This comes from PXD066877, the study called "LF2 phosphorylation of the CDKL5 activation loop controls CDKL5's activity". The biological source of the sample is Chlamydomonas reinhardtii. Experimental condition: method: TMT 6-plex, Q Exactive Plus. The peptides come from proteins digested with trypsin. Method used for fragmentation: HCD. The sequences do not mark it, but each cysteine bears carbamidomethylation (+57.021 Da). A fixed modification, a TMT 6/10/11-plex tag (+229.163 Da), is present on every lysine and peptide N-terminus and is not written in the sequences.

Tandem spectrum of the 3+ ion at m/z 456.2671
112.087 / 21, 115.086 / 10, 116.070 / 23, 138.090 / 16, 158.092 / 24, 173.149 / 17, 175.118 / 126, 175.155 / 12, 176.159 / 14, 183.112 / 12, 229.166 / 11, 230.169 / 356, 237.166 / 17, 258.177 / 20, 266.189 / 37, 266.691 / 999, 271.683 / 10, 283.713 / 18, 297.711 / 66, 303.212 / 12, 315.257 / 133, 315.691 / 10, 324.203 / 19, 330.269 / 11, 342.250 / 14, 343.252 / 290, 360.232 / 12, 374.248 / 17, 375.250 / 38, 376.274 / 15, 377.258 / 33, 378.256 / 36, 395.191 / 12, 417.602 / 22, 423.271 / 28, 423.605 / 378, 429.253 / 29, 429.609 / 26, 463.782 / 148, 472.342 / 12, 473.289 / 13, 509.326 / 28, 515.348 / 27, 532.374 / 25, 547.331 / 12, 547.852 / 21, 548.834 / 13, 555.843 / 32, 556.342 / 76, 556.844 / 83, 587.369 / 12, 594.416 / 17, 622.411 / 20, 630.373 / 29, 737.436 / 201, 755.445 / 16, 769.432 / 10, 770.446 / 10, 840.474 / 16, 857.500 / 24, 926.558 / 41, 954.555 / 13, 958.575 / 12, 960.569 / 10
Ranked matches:
* LPS(ph)IDKR: 99%
Mods: phosphorylation on S3; Cleavages seen: 4 of 6; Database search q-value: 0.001; Protein match: AAA+ ATPase domain-containing protein (CHLRE_16g685450v5, A0A2K3CUR8); Observed mass: 1365.779 Da
Interpreted peaks: 175.118 y(1); 532.374 y(2); 266.691 y(2)++; 324.203 y(3)++; 343.252 b(1); 158.092 y(1)-NH3; 515.348 y(2)-NH3; 258.177 y(2)-NH3++; 630.373 y(3)-NH3; 315.691 y(3)-NH3++; 926.558 y(6)-H3PO4; 463.782 y(6)-H3PO4++; 509.326 b(3)-H3PO4; 622.411 b(4)-H3PO4; 737.436 b(5)-H3PO4; 547.852 b(6)-H3PO4++; 315.257 a(1); 423.605 p-H3PO4+++; 473.289 int DK; 112.087 Imm-R-NH3; 230.169 cleaved tag